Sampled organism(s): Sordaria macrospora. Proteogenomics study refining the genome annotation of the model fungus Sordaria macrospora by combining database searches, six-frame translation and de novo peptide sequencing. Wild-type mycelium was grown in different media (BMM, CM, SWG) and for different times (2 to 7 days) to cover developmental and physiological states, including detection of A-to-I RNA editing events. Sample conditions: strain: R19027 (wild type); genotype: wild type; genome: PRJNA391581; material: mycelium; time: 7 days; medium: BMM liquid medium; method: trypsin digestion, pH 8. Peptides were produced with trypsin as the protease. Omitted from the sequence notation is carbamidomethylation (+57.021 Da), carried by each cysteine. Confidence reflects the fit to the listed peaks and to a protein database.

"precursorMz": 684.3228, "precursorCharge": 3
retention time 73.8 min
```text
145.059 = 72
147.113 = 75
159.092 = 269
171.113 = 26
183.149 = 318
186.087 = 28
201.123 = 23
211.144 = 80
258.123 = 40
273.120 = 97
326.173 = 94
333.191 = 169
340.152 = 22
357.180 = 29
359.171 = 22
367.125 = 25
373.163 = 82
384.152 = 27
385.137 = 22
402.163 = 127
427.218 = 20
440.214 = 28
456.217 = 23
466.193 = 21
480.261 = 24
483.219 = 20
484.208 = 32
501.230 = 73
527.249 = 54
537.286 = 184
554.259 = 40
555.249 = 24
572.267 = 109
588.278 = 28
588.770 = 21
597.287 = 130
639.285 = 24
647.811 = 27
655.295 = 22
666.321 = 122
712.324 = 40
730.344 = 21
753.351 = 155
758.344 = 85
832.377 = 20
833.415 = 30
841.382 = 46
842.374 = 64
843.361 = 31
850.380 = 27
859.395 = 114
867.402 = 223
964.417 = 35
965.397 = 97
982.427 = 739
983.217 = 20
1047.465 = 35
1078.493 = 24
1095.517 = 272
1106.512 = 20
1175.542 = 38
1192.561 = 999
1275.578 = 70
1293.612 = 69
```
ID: SGQEVAWTPIDNSEGFWK
Estimated confidence: near certain, 99%
Also possible: none
PTMs: none; Molecular formula: C93H131N23O30; Calculated monoisotopic mass: 2049.9432 Da; Precursor error: +1.6 ppm; Intensity explained: 88%; Cleavages seen: 16 of 17; From protein: Peptidase A1 domain-containing protein (SMACR_07843, A0A8S8ZLD4); Organism: Sordaria macrospora; Neutral mass: 2049.947 Da; Cleavage: one end was not made by the enzyme; Order taken from the database: S1-G2
Matched peaks:
mz,ion
145.059,b2
147.113,y1
159.092,W immonium
171.113,int. VA
183.149,int. PI-28
186.087,int. GQ
211.144,int. PI
258.123,int. AW
273.120,b3
326.173,int. PID
333.191,y2
359.171,int. AWT
384.152,b4-18
385.137,b4-17
402.163,b4
427.218,int. TPID
440.214,int. PIDN
480.261,y3
483.219,b5-18
484.208,b5-17
501.230,b5
527.249,int. PIDNS
537.286,y4
554.259,b6-18
555.249,b6-17
572.267,b6
588.278,y10-17^2
666.321,y5
753.351,y6
758.344,b7
841.382,b8-18
842.374,b8-17
850.380,y7-17
859.395,b8
867.402,y7
964.417,y8-18
965.397,y8-17
982.427,y8
1078.493,y9-17
1095.517,y9
1175.542,y10-17
1192.561,y10
1293.612,y11